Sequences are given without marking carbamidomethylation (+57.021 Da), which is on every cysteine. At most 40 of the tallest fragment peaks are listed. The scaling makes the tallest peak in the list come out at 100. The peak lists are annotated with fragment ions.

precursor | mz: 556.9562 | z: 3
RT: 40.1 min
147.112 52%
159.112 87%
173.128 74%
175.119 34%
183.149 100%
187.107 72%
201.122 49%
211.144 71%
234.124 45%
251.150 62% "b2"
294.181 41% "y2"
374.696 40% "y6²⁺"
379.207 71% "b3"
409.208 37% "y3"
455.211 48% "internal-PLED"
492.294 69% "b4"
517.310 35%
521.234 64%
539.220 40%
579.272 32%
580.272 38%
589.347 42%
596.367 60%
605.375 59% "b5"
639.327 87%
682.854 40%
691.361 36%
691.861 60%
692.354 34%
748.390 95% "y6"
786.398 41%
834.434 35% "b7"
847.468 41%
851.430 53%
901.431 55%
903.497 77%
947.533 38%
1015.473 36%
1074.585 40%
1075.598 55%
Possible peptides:
  LHQLLNDSPLEDKF: firm
Modifications: none | Elemental formula: C75H117N19O24 | Theoretical neutral mass: 1667.8519 Da | Explained intensity: 26% | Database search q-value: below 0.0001 | From protein: Fructose-2,6-bisphosphatase (FBP26, P32604) | Precursor neutral mass: 1667.847 Da | Residues the ladder does not order: L1-H2, N6-D7, P9-E11, K13-F14

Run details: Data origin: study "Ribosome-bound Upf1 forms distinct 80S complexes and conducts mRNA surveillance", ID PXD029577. This sample is of Saccharomyces cerevisiae origin. The study asks when and how the nonsense-mediated mRNA decay factors Upf1, Upf2 and Upf3 associate with ribosomes in yeast. FLAG-tagged wild-type and mutant Upf proteins were immunopurified with their bound ribosomes, and the input and immunopurified ribosome fractions were analysed by mass spectrometry. Biological triplicates of each strain were measured in technical triplicate. The sample: method: Orbitrap Fusion Lumos, C-terminal FLAG tag dataset. The enzyme used for digestion was trypsin.